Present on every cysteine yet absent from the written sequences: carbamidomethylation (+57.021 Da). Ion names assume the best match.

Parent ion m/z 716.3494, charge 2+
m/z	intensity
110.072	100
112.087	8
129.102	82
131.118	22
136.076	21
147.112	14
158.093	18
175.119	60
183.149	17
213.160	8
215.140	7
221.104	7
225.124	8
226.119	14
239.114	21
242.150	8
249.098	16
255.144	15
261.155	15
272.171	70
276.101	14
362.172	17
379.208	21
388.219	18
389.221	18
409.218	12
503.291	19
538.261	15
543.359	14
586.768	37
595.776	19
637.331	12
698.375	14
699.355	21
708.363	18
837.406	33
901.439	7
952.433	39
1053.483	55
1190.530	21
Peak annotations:
  110.072 immonium H
  175.119 y1
  1053.483 y9
  952.433 y8
  586.768 y10-H2O 2+
  837.406 y7
  239.114 int. HT
  136.076 immonium Y
  379.208 b3
  1190.530 y10
  595.776 y10 2+
  708.363 y6
  158.093 y1-NH3
  538.261 y4
  409.218 y3
  637.331 y5
  112.087 immonium R-NH3
  242.150 b2
  225.124 b2-NH3
  221.104 int. HT-H2O
Peptide matches:
1. LQHTDEAVEAYR [near certain, 99%]
Modified residues: none
Monoisotopic mass: 1430.6790 Da
Precursor mass error: +3.7 ppm
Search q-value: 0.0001
Source protein: Bud site selection protein 7 (NCU04511, Q7RY52)
Protein's organism: Neurospora crassa
Precursor neutral mass: 1430.684 Da
Residues the ladder does not order: L1-Q2, A10-Y11

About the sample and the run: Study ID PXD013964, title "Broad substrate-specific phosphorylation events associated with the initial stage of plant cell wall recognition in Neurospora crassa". The material is from Neurospora crassa. Peptides were produced with trypsin as the protease. Instrument = Q Exactive.